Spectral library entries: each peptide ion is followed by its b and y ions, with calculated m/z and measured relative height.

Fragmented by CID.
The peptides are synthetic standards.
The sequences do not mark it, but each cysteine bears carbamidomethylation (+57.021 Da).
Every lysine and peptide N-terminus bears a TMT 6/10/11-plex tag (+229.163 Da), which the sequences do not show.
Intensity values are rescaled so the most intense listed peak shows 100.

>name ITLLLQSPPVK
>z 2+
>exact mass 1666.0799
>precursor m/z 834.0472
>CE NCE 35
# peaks
peak(343.254, 6) <b1>
peak(376.276, 10) <y1>
peak(444.302, 7) <b2>
peak(475.344, 2) <y2>
peak(557.386, 18) <b3>
peak(572.397, 8) <y3>
peak(669.450, 100) <y4>
peak(670.470, 55) <b4>
peak(756.482, 46) <y5>
peak(783.554, 37) <b5>
peak(884.540, 19) <y6>
peak(911.613, 39) <b6>
peak(997.624, 24) <y7>
peak(998.645, 67) <b7>
peak(1110.708, 12) <y8>
peak(1223.792, 4) <y9>
peak(1291.819, 5) <b10>
peak(1324.840, 10) <y10>

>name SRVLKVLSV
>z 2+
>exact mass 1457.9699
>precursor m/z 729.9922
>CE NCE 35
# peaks
peak(317.202, 1) <b1>
peak(343.232, 3) <b4^2>
peak(473.303, 4) <b2>
peak(521.860, 26) <b5^2>
peak(571.395, 40) <b6^2>
peak(572.372, 20) <b3>
peak(627.937, 100) <b7^2>
peak(671.453, 71) <b8^2>
peak(685.456, 5) <b4>
peak(774.529, 4) <y5>
peak(887.613, 5) <y6>
peak(986.681, 7) <y7>
peak(1042.714, 1) <b5>
peak(1141.782, 2) <b6>
peak(1142.782, 2) <y8>
peak(1254.866, 1) <b7>

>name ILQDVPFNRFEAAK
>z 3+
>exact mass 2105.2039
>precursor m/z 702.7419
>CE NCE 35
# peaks
peak(343.254, 60) <b1>
peak(376.276, 24) <y1>
peak(447.313, 18) <y2>
peak(456.338, 49) <b2>
peak(475.785, 7) <y6^2>
peak(518.350, 55) <y3>
peak(532.806, 8) <y7^2>
peak(584.397, 45) <b3>
peak(606.340, 6) <y8^2>
peak(647.393, 29) <y4>
peak(654.867, 74) <y9^2>
peak(656.882, 14) <b9^2>
peak(704.401, 17) <y10^2>
peak(730.417, 5) <b10^2>
peak(761.914, 11) <y11^2>
peak(794.461, 66) <y5>
peak(798.492, 46) <b5>
peak(825.944, 29) <y12^2>
peak(830.456, 6) <b12^2>
peak(865.975, 10) <b13^2>
peak(882.486, 100) <y13^2>
peak(950.562, 1) <y6>
peak(1042.613, 5) <b7>
peak(1064.605, 2) <y7>
peak(1156.656, 2) <b8>
peak(1211.673, 1) <y8>
peak(1308.726, 6) <y9>
peak(1407.795, 1) <y10>

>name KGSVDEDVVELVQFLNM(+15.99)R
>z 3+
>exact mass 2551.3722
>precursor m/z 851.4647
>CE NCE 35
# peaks
peak(415.779, 1) <b4^2>
peak(436.197, 9) <y3>
peak(473.292, 17) <b5^2>
peak(537.813, 3) <b6^2>
peak(549.281, 6) <y4>
peak(595.327, 43) <b7^2>
peak(632.840, 1) <y10^2>
peak(644.450, 30) <b2>
peak(694.395, 28) <b9^2>
peak(696.350, 12) <y5>
peak(758.917, 38) <b10^2>
peak(815.459, 35) <b11^2>
peak(824.408, 26) <y6>
peak(830.550, 100) <b4>
peak(861.922, 2) <y14^2>
peak(864.993, 18) <b12^2>
peak(923.477, 13) <y7>
peak(929.022, 18) <b13^2>
peak(1002.556, 16) <b14^2>
peak(1036.561, 7) <y8>
peak(1059.098, 22) <b15^2>
peak(1116.120, 5) <b16^2>
peak(1165.603, 8) <y9>
peak(1189.646, 5) <b7>
peak(1264.672, 4) <y10>
peak(1288.715, 2) <b8>
peak(1363.740, 3) <y11>
peak(1387.783, 1) <b9>
peak(1607.810, 2) <y13>

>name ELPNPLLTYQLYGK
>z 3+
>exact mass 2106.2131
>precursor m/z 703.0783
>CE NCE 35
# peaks
peak(376.276, 21) <y1>
peak(419.255, 5) <y5^2>
peak(433.297, 100) <y2>
peak(472.297, 2) <b2>
peak(551.311, 5) <y7^2>
peak(596.361, 88) <y3>
peak(607.853, 5) <y8^2>
peak(664.395, 2) <y9^2>
peak(683.393, 14) <b4>
peak(709.445, 19) <y4>
peak(818.469, 2) <y12^2>
peak(837.503, 71) <y5>
peak(875.011, 5) <y13^2>
peak(893.529, 7) <b6>
peak(1000.567, 5) <y6>
peak(1006.613, 29) <b7>
peak(1101.614, 2) <y7>
peak(1107.661, 7) <b8>
peak(1270.724, 5) <b9>

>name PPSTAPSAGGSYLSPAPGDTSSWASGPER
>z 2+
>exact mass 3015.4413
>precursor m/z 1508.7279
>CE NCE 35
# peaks
peak(458.236, 2) <y4>
peak(511.308, 3) <b3>
peak(545.268, 3) <y5>
peak(612.355, 12) <b4>
peak(616.305, 3) <y6>
peak(683.393, 22) <b5>
peak(780.445, 1) <b6>
peak(802.384, 4) <y7>
peak(867.477, 22) <b7>
peak(889.416, 4) <y8>
peak(938.514, 10) <b8>
peak(939.437, 3) <y18^2>
peak(976.448, 4) <y9>
peak(995.536, 6) <b9>
peak(1052.557, 5) <b10>
peak(1075.493, 6) <y22^2>
peak(1077.496, 100) <y10>
peak(1139.589, 9) <b11>
peak(1192.523, 5) <y11>
peak(1249.544, 3) <y12>
peak(1302.653, 18) <b12>
peak(1346.597, 45) <y13>
peak(1415.737, 33) <b13>
peak(1417.634, 9) <y14>
peak(1514.687, 17) <y15>
peak(1599.822, 2) <b15>
peak(1601.719, 24) <y16>
peak(1670.859, 24) <b16>
peak(1714.803, 8) <y17>
peak(1824.933, 1) <b18>
peak(1877.866, 4) <y18>
peak(1939.960, 34) <b19>
peak(1964.898, 3) <y19>